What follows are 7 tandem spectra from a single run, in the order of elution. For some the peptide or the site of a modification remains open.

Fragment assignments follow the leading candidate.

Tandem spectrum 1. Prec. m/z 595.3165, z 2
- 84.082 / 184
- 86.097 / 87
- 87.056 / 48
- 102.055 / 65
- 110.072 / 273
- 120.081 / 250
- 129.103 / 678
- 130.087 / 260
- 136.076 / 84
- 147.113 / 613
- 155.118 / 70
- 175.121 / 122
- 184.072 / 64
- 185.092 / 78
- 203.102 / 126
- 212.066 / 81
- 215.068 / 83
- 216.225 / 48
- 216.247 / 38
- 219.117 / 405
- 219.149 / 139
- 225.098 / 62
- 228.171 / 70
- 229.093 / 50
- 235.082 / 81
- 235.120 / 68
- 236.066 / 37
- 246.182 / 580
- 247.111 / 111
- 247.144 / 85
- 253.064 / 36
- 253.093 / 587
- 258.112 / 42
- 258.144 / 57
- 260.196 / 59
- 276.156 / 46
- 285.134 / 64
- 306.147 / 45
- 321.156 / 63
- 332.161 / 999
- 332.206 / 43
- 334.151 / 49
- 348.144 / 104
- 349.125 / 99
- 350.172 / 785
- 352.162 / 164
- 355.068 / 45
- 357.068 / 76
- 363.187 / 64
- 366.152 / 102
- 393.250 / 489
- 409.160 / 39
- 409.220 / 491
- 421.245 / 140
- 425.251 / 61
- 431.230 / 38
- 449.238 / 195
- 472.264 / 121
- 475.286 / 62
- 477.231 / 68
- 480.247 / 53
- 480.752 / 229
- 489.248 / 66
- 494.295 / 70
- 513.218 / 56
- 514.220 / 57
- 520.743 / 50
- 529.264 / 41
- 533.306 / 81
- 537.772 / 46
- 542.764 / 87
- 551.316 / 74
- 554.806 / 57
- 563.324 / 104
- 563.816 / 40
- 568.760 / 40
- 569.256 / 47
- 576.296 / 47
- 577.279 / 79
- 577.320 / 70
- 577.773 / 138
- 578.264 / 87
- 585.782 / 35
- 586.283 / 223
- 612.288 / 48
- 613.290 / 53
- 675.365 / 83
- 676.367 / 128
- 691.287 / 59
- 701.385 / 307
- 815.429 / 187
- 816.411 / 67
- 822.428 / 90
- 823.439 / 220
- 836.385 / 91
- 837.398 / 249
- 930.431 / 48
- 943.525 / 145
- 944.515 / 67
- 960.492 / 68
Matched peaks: Imm-K-NH3 (84.082) | Imm-L/I (86.097) | Imm-N (87.056) | Imm-E (102.055) | y1-H2O (129.103) | y1-NH3 (130.087) | y1 (147.113) | a2 (219.117) | b2 (247.111) | y2 (260.196) | b4-CH4SO (425.251) | y8++ (472.264) | y4 (475.286) | b4 (489.248) | y6 (701.385) | y7 (815.429) | b8 (930.431) | y8 (943.525)
Shortlist:
  M[Oxidation]VKNPETNLK, very high
Calculated mass: 1188.6173 Da
From protein: Glyceraldehyde-3-phosphate dehydrogenase (GAP, D7FSU9)
Order not fixed by the main ion series: M1-V2, P5-E6, T7-N8

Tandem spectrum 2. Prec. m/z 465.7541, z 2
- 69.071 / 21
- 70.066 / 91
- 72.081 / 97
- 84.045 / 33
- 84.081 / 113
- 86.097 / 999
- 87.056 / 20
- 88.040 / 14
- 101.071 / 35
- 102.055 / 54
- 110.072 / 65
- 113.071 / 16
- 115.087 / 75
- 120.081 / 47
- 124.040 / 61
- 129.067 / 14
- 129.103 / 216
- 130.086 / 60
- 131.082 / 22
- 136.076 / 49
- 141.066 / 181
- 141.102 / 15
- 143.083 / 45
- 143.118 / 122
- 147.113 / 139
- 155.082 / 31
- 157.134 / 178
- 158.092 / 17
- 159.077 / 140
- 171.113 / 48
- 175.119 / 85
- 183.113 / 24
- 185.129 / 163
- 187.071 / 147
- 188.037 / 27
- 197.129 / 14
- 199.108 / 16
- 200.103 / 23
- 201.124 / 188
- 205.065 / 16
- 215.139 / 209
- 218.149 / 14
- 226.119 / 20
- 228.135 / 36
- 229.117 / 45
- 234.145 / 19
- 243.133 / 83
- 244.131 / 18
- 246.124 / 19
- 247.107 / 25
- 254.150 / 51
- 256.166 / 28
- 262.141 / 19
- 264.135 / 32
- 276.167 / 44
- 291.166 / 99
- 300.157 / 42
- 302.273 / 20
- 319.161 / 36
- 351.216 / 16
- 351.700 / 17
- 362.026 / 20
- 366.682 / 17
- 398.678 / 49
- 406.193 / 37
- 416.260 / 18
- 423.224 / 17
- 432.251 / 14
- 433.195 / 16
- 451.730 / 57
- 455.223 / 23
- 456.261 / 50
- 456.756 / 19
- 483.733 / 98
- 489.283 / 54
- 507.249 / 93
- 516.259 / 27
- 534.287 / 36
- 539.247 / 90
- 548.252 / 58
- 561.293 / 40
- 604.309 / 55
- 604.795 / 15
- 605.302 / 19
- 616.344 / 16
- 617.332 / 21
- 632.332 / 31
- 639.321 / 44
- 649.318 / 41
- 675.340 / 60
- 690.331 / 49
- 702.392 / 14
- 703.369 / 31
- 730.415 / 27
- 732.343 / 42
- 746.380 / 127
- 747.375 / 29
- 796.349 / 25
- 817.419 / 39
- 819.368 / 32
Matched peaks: Imm-L/I (86.097) | Imm-N (87.056) | Imm-D (88.040) | a2 (157.134) | y1-NH3 (158.092) | y1 (175.119) | b2 (185.129) | b3 (256.166) | y4 (489.283) | y5 (604.309) | y6 (675.340) | y7 (746.380) | y8 (817.419)
Shortlist:
  LAAADSNLR, high
Calculated mass: 929.4930 Da
From protein: Uncharacterized protein (Esi_0058_0041, D7G4S1)
Order not fixed by the main ion series: S6-L8

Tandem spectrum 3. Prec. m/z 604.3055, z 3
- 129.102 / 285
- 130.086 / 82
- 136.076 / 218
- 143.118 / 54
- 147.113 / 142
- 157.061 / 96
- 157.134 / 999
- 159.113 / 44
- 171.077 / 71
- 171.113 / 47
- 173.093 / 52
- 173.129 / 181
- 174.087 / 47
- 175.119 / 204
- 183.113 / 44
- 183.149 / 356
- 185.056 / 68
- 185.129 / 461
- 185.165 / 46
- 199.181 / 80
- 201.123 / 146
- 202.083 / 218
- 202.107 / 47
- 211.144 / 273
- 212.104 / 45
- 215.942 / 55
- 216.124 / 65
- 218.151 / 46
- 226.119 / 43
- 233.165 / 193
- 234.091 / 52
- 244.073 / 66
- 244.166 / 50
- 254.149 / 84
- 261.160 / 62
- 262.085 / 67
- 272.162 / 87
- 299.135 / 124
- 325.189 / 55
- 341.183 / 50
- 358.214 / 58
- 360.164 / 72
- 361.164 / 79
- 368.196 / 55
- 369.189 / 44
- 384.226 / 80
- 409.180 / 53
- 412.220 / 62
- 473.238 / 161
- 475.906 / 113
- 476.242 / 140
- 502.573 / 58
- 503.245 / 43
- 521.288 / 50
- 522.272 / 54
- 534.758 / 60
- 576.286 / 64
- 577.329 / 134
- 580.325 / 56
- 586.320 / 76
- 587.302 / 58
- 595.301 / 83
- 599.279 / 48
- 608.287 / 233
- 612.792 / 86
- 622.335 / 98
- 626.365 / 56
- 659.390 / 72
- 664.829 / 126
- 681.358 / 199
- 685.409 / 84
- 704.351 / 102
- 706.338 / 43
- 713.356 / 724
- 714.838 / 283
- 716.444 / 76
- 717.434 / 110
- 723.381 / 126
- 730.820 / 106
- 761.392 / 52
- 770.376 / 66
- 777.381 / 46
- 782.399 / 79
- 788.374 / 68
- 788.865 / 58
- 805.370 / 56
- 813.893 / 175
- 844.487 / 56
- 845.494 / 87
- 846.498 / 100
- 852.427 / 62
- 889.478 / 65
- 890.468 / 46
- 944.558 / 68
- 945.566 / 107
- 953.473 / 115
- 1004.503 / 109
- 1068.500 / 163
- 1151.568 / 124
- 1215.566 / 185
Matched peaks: y1-H2O (129.102) | y1-NH3 (130.086) | y1 (147.113) | a2 (157.134) | b2 (185.129) | a3 (244.166) | b3-H2O (254.149) | b3 (272.162) | int. SNP (299.135) | int. NPL (325.189) | int. PLF (358.214) | b4-H2O (368.196) | int. LSNP (412.220) | int. PLFD (473.238) | y4 (521.288) | y9++ (534.758) | y10-CH4SO++ (576.286) | y10-H2O++ (599.279) | y10++ (608.287) | y5 (622.335) | y11++ (664.829) | y12-CH4SO++ (681.358) | y12-H2O++ (704.351) | y12++ (713.356) | y6 (723.381) | y13++ (770.376) | y14++ (813.893) | y7 (852.427) | y8-CH4SO (889.478) | y8 (953.473) | y9-CH4SO (1004.503) | y9 (1068.500) | y10-CH4SO (1151.568) | y10 (1215.566)
Shortlist:
  ALSNPLFDTQ[Deamidated]TTAM[Oxidation]RK, very high
Calculated mass: 1809.8931 Da
From protein: Superoxide dismutase (Esi_0056_0049, D8LPY1)
Order not fixed by the main ion series: A1-L2, A13-R15

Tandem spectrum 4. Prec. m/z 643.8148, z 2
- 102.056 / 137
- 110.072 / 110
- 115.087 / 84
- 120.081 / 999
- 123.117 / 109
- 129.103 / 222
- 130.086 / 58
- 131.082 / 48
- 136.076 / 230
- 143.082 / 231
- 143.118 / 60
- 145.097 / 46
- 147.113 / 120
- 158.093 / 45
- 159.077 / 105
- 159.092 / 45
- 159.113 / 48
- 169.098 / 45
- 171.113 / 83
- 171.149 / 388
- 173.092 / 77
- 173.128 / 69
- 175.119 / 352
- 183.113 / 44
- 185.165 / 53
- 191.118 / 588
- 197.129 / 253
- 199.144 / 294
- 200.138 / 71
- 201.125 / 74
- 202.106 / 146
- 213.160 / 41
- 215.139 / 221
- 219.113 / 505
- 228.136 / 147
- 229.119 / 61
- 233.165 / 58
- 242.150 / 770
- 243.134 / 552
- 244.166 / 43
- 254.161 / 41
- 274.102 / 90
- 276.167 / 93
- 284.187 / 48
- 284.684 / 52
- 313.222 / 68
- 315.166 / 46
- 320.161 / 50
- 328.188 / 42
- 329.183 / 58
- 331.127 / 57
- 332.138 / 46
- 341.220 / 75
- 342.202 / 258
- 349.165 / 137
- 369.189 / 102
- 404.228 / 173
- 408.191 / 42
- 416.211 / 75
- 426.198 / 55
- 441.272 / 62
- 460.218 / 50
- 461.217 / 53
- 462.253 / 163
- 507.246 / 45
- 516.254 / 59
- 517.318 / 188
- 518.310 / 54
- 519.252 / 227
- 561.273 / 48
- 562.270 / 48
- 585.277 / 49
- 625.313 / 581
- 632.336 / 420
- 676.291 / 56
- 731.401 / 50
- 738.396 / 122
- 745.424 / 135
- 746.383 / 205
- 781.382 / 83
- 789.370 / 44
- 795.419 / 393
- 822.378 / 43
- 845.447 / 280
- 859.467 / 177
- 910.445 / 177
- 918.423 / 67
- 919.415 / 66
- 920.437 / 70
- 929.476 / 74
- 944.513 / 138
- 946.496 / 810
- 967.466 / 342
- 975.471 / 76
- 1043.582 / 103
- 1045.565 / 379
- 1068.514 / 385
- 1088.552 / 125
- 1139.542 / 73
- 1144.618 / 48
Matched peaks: Imm-F (120.081) | Imm-Y (136.076) | y1-NH3 (158.093) | y1 (175.119) | a2 (191.118) | b2 (219.113) | int. TGD (274.102) | b3 (320.161) | int. TGDG (331.127) | y2-NH3 (332.138) | y2 (349.165) | y3 (462.253) | y10-H2O++ (561.273) | y4 (625.313) | y5 (738.396) | y6 (795.419) | y7 (910.445) | y8 (967.466) | y9 (1068.514) | y10 (1139.542)
Shortlist:
  FATGDGIYLC[Propionamide]R, high
Calculated mass: 1285.6125 Da
From protein: Glucose-methanol-choline oxidoreductase N-terminal domain-containing protein (Esi_0003_0214, D7FW40)
Order not fixed by the main ion series: none

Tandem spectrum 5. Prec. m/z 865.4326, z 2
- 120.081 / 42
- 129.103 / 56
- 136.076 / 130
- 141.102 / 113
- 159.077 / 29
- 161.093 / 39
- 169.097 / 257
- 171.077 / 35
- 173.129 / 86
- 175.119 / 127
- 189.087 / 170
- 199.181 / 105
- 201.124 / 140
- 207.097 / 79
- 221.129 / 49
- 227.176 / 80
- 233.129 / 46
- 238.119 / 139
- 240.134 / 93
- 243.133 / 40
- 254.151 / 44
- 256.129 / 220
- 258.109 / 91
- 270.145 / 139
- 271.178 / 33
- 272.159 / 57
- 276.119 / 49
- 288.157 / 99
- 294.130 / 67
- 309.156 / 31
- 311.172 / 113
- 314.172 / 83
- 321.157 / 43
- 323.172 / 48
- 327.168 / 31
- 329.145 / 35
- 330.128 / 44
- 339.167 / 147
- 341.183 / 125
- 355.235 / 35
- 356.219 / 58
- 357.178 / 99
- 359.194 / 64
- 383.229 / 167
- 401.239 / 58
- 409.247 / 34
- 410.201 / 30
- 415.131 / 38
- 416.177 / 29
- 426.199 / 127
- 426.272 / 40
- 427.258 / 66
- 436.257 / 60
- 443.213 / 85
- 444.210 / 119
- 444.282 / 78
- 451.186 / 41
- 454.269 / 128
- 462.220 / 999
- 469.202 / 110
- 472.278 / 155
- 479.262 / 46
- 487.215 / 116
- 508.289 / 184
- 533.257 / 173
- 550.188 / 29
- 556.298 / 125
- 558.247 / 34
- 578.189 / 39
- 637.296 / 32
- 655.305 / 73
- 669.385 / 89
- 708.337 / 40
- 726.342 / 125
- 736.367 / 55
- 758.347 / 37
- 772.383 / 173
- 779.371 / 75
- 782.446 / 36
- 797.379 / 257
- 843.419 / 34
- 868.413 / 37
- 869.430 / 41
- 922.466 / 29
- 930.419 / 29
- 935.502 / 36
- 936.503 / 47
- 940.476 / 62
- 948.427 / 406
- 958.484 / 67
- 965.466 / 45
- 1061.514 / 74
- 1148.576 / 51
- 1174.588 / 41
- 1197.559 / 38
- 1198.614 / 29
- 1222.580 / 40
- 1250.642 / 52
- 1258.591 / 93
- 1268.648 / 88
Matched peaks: a2 (173.129) | y2-H2O (189.087) | b2 (201.124) | y2 (207.097) | int. APS-H2O (238.119) | int. APA (240.134) | int. SLA-H2O (254.151) | int. APS (256.129) | b3-H2O (270.145) | int. SLA (272.159) | y3-H2O (276.119) | b3 (288.157) | y3 (294.130) | int. APAA (311.172) | int. SAPA (327.168) | int. PSSG (329.145) | int. PAST (357.178) | b4-H2O (383.229) | b4 (401.239) | int. PSSGS (416.177) | y5-H2O (444.210) | a5 (444.282) | b5-H2O (454.269) | y5 (462.220) | b5 (472.278) | int. PAAAPA (479.262) | int. PSSGSA (487.215) | y6 (533.257) | y9 (772.383) | y10 (843.419) | b10-H2O (869.430) | b11-H2O (940.476) | b11 (958.484) | b15-H2O (1250.642) | y15 (1258.591) | b15 (1268.648)
Shortlist:
  SLSLAPSSGSAPAAAPASTS, very high
Calculated mass: 1728.8530 Da
From protein: Eukaryotic elongation factor-1 B beta (EEF1Bbeta, D8LPS7)
Order not fixed by the main ion series: S1-L2, P6-S10, P12-A14, P16-A17, T19-S20

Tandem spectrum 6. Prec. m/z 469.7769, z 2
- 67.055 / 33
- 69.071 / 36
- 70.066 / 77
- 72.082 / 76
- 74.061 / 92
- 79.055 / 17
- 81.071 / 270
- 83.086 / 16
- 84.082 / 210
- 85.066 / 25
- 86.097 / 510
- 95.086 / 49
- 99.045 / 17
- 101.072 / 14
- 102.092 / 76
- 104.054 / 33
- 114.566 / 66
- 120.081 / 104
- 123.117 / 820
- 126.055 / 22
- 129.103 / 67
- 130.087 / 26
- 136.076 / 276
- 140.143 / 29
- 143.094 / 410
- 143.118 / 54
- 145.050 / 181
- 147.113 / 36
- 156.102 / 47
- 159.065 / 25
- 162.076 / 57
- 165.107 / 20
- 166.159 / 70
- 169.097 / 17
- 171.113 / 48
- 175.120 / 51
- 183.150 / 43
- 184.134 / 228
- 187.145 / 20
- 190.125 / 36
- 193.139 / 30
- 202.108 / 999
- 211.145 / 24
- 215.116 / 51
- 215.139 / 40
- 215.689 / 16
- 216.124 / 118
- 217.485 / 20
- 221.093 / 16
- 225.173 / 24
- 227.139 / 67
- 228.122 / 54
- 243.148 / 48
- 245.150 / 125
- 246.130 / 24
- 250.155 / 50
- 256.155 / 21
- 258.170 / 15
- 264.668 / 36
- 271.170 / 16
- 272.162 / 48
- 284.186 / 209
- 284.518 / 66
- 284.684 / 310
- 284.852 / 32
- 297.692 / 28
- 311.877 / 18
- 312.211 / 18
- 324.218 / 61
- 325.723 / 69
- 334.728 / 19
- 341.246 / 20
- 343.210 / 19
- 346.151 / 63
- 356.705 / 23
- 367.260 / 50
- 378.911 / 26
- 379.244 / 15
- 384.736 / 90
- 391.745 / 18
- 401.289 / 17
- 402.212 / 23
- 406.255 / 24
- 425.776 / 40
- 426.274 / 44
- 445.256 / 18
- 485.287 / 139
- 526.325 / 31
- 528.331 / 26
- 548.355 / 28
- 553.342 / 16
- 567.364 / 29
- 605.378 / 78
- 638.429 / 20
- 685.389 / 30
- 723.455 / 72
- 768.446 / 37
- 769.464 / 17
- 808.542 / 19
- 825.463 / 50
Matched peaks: Imm-L/I (86.097) | Imm-F (120.081) | Imm-Y (136.076) | a2 (143.118) | b2 (171.113) | y1 (175.120) | y4 (548.355) | y5 (605.378) | y6 (768.446) | y7 (825.463)
Shortlist:
  LGYGLFIR, moderate

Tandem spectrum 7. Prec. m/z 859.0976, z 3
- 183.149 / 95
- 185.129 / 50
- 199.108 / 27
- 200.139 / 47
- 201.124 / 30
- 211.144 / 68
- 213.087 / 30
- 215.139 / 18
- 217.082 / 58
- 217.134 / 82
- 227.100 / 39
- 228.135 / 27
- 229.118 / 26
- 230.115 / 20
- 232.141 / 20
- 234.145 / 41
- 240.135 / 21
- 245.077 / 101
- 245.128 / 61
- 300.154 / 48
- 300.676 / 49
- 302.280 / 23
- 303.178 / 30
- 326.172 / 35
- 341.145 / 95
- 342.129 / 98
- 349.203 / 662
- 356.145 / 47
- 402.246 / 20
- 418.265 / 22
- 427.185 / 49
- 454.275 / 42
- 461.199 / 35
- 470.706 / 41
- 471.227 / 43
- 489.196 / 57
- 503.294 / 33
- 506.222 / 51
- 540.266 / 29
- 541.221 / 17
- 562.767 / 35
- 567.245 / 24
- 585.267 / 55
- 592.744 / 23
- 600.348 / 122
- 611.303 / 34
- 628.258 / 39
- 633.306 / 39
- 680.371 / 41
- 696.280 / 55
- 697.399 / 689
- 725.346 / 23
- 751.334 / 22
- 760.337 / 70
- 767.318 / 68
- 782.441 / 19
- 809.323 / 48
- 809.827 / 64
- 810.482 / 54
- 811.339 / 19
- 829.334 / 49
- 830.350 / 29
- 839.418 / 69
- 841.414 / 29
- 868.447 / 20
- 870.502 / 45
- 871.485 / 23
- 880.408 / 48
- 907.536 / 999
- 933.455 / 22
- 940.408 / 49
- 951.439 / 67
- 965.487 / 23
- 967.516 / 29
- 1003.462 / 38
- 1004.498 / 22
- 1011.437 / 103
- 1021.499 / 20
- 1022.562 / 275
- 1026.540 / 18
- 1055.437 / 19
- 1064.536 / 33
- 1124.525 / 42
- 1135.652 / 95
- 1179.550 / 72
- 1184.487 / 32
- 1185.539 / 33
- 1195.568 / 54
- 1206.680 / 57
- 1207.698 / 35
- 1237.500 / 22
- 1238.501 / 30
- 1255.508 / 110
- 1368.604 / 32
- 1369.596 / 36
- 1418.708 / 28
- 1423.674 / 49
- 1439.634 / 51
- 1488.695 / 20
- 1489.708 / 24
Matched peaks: int. PL-CO (183.149) | int. AL (185.129) | int. PT (199.108) | int. TV (201.124) | int. PL (211.144) | int. DP (213.087) | a2 (217.082) | int. PF-CO (217.134) | int. VAG (228.135) | int. LD (229.118) | y2 (232.141) | b2 (245.077) | int. PF (245.128) | int. ALD (300.154) | y6++ (300.676) | y3 (303.178) | int. LDP (326.172) | int. PEN (341.145) | b3 (342.129) | y7++ (349.203) | int. PEE (356.145) | y4 (402.246) | int. PEEA (427.185) | y9++ (454.275) | int. EPFP (471.227) | b4 (489.196) | y5 (503.294) | int. PEEAL (540.266) | int. PENPE (567.245) | int. PFPEN (585.267) | y6 (600.348) | int. PEEALA (611.303) | y7-NH3 (680.371) | int. PENPEE (696.280) | y7 (697.399) | y8 (810.482) | b7 (829.334) | y9 (907.536) | y10 (1022.562) | b9 (1055.437) | y11 (1135.652) | b10 (1184.487) | y12 (1206.680) | b11-H2O (1237.500) | b11-NH3 (1238.501) | b11 (1255.508) | b12 (1368.604) | b12 M+1 (1369.596) | b13 (1439.634)
Shortlist:
  DEPFPENPEEALALDPLPPTVAGR picked at isotope +1, very high
Calculated mass: 2573.2649 Da
From protein: NADH dehydrogenase [ubiquinone] iron-sulfur protein 4, mitochondrial (NDA, D7FUB1)
Order not fixed by the main ion series: D1-E2, P5-N7, P8-E9, G23-R24

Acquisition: Sample species: Ectocarpus siliculosus. Conditions of this sample: strain: Ec32; material: histones from isolated nuclei; extract: acid-extracted histones, SDS-PAGE gel band, protease digest. The digestion used trypsin. Instrument: Q Exactive HF-X; fragmentation: HCD.